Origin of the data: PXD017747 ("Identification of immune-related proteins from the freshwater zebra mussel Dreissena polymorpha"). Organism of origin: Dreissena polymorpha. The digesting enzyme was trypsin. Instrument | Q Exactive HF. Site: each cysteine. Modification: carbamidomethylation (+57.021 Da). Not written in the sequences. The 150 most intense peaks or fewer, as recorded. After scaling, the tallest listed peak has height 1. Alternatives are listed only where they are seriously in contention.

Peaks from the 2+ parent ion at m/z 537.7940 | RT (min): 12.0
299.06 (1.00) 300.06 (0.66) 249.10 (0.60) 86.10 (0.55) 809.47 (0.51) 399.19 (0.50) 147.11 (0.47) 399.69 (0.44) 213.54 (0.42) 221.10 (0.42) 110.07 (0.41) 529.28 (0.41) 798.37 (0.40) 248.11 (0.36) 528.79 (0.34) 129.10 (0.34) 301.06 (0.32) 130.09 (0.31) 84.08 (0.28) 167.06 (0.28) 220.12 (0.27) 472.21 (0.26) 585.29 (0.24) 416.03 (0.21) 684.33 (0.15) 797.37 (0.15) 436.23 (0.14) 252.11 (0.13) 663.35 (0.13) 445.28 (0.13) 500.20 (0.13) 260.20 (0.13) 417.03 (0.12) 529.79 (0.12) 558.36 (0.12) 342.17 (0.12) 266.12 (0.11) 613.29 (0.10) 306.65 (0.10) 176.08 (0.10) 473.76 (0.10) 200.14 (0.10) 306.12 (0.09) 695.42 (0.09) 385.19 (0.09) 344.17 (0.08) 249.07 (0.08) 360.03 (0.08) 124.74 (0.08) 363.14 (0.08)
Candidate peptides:
#1 QHGGHLANIK: confident, 99%
PTMs: none
Chemical formula: C46H75N17O13
Precursor error: +0.4 ppm
Share of listed intensity explained: 62%
Bonds covered: 7 of 9
From protein: C-type lectin domain-containing protein (DPMN_160542, A0A9D4ENN9)
Residues: 364-373
Organism: Dreissena polymorpha
Neutral mass: 1073.573 Da
Residues the ladder does not order: A7-N8
Peaks accounted for: 147.11 y1, 260.20 y2, 445.28 y4, 558.36 y5, 695.42 y6, 809.47 y8, 473.76 y9 2+, 266.12 b2, 129.10 y1-H2O, 130.09 y1-NH3, 248.11 b2-H2O, 249.10 b2-NH3, 306.12 b3-NH3, 363.14 b4-NH3, 500.20 b5-NH3, 613.29 b6-NH3, 306.65 b6-H2O 2+, 684.33 b7-NH3, 342.17 b7-H2O 2+, 797.37 b8-H2O, 798.37 b8-NH3, 399.19 b8-H2O 2+, 399.69 b8-NH3 2+, 528.79 precursor-H2O 2+, 529.28 precursor-NH3 2+, 252.11 int HGG, 436.23 int HLAN, 84.08 K-NH3 immonium, 86.10 L/I immonium, 110.07 H immonium, 529.79 precursor-NH3 2+ 13C